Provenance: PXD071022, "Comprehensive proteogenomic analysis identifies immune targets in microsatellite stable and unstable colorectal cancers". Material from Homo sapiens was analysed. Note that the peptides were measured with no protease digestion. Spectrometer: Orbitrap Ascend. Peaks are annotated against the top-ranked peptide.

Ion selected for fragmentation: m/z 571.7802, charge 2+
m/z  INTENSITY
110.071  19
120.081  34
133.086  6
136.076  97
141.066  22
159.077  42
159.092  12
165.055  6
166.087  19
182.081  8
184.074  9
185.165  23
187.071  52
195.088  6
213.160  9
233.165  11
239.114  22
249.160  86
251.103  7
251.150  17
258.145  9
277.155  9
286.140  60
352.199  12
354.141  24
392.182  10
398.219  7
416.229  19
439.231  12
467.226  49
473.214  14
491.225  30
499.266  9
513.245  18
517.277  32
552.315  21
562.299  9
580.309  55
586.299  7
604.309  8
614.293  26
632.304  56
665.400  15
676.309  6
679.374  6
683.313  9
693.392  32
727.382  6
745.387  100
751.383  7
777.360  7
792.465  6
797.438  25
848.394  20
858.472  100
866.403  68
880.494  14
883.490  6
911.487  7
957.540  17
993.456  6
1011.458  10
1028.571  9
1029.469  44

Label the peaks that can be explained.
y1 +F	166.09
y4 +HTS	491.23
y5 +I	604.31
y6 +F	751.38
y7 +D	866.40
y8 +Y	1029.47
b2 +LY	277.16
b3 +D	392.18
y4-H2O	473.21
y5-H2O	586.30
y7-H2O	848.39
y8-H2O	1011.46
a2	249.16
int IHT	352.20
int FIH	398.22
int IHTS	439.23
int FIHT	499.27
int DFIH	513.25
immonium H	110.07
immonium F	120.08
immonium Y	136.08

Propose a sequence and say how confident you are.
#1 LYDFIHTSF, confident
Probable co-eluting peptide: GEVLIDTHLF (2+, m/z 572.31): b2 187.07, b3 286.14, y3 416.23, y4 517.28, y5 632.30, y6 745.39, y7 858.47, y8 957.54